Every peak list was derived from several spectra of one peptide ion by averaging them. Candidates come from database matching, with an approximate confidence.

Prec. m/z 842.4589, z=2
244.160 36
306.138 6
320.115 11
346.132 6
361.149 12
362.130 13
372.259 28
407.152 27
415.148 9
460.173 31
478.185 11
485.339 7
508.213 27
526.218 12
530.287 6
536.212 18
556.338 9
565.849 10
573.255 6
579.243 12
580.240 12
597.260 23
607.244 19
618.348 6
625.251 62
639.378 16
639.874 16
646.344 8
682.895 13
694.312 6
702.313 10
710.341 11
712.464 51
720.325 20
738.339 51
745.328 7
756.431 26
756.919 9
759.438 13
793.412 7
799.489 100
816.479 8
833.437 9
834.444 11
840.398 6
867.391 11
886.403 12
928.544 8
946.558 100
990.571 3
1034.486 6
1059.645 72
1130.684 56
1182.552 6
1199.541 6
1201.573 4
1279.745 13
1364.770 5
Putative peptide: GDFSFALFSGGLLKPK [0.99]
Residues whose order the peaks leave open: G1-D2, G10-L12, P15-K16
Assigned peaks:
244.160	y2+
372.259	y3+
485.339	y4+
712.464	y7+
799.489	y8+
946.558	y9+
1059.645	y10+
1130.684	y11+
565.849	y11++
639.378	y12++
1364.770	y13+
682.895	y13++
756.431	y14++
320.115	b3+
407.152	b4+
625.251	b6+
738.339	b7+
1199.541	b12+
928.544	y9-H2O+
536.212	b5-H2O+
607.244	b6-H2O+
720.325	b7-H2O+
867.391	b8-H2O+
597.260	a6+
710.341	a7+
833.437	prec-H2O++
306.138	SFA internal
639.874	y12++ isotope

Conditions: The sample analysed here came from Zea mays. Frag. method: CID.